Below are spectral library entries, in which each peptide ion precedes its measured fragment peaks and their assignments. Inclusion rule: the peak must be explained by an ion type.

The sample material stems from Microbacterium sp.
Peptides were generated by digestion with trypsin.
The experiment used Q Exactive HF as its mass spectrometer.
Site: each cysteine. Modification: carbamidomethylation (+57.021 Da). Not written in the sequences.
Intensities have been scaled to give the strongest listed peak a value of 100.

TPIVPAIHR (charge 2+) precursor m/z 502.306
70.066:21 imm P
72.081:9 imm V
86.097:62 imm L/I
110.072:6 imm H
171.113:8 a2
175.119:20 y1
183.150:9 int(PI-CO)
199.107:17 b2
211.144:22 int(PI)
294.183:7 b3-H2O
312.191:38 b3
593.352:100 y5
692.424:21 b7
805.500:7 y7
Reliability: 99%

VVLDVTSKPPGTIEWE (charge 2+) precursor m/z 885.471
148.060:9 y1
159.091:43 imm W
171.149:50 a2
199.144:67 b2
312.230:6 b3
328.186:9 int(VLD)
334.140:31 y2
399.261:7 a4
427.257:32 b4
498.330:6 a5
526.325:8 b5
595.311:22 int(PPGTIE)
928.440:100 y8
1056.531:9 y9
1143.558:7 y10
1244.617:37 y11
1436.798:20 b14
1458.708:7 y13
Reliability: 99%

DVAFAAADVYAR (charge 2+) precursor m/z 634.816
120.080:18 imm F
175.118:16 y1
187.107:88 a2
191.117:20 int(AF-CO)
215.103:100 b2
219.112:21 int(AF)
286.139:49 b3
508.288:40 y4
694.351:19 y6
765.399:34 y7
836.422:72 y8
983.493:24 y9
Reliability: 99%

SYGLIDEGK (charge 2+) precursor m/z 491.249
86.097:15 imm L/I
129.103:4 y1-H2O
136.076:23 imm Y
204.135:7 y2
223.108:100 a2
251.103:12 b2
308.123:6 b3
315.166:5 y3-H2O
333.176:5 y3
448.206:12 y4
561.291:6 y5
731.392:31 y7
Reliability: 99%